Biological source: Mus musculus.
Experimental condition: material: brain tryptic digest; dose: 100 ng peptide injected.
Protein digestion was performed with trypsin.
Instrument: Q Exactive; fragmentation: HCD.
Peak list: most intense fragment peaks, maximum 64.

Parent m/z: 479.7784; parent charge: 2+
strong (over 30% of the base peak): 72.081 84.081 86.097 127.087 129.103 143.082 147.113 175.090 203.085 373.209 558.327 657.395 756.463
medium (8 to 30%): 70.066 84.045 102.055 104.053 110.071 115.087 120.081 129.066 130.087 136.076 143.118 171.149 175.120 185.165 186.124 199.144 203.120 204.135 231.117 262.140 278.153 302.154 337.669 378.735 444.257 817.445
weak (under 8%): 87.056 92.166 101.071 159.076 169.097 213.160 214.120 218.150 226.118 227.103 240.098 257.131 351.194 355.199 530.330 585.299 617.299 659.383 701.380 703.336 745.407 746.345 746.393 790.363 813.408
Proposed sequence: AMVVGKPEK (99%)
Error: +11.0 ppm | Matched intensity: 65% | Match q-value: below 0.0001 | Protein: Haloacid dehalogenase-like hydrolase domain-containing protein 2 (Hdhd2, Q3UGR5) | Residues: 174-182 | Stretches of unproven order: G5-K6, P7-E8
Interpreted peaks: 147.113 is y1 +K, 373.209 is y3 +PE, 558.327 is y5 +GK, 657.395 is y6 +V, 756.463 is y7 +V, 378.735 is y7 2+, 444.257 is y8 2+ +M, 203.085 is b2 +AM, 302.154 is b3 +V, 129.103 is y1-H2O, 130.087 is y1-NH3, 355.199 is y3-H2O, 175.090 is a2, 171.149 is int. VV-CO, 186.124 is int. GK, 199.144 is int. VV, 203.120 is int. MV-CO, 227.103 is int. PE, 231.117 is int. MV, 70.066 is immonium P, 72.081 is immonium V, 84.045 is immonium E-H2O, 84.081 is immonium K-NH3, 102.055 is immonium E, 104.053 is immonium M